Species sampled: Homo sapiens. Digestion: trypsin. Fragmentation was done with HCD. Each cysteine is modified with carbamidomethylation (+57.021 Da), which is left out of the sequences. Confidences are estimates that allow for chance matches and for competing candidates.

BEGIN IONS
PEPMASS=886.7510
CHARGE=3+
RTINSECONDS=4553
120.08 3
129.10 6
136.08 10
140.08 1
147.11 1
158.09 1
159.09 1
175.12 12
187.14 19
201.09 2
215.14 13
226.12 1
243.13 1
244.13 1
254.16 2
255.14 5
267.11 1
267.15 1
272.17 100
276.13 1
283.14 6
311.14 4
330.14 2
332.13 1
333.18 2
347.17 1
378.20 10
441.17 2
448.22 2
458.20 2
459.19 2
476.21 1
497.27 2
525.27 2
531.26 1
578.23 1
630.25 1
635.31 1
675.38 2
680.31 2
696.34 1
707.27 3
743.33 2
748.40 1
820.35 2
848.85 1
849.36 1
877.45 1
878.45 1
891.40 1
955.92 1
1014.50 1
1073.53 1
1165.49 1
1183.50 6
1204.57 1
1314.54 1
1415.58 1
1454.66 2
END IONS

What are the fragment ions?
175.12: y1 +R, 272.17: y2 +P, 635.31: y5 +FTD, 748.40: y6 +I, 877.45: y7 +E, 1014.50: y8 +H, 1454.66: y13, 215.14: b2 +TI, 378.20: b3 +Y, 525.27: b4 +F, 1073.53: b9, 1204.57: b10 +M, 891.40: b16(2+), 955.92: b17(2+) +E, 158.09: y1-NH3, 254.16: y2-H2O, 255.14: y2-NH3, 187.14: a2, 497.27: a4, 243.13: internal EI, 244.13: internal DK, 267.11: internal HE, 283.14: internal YF-CO, 311.14: internal YF, 441.17: internal PGGND, 448.22: internal FGDK, 458.20: internal YFF, 476.21: internal DKTM, 578.23: internal PGGNDH, 120.08: imm(F), 136.08: imm(Y), 878.45: y7 13C

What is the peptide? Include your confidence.
TIYFFGDKTMPGGNDHEIFTDPR
Assignment confidence: firm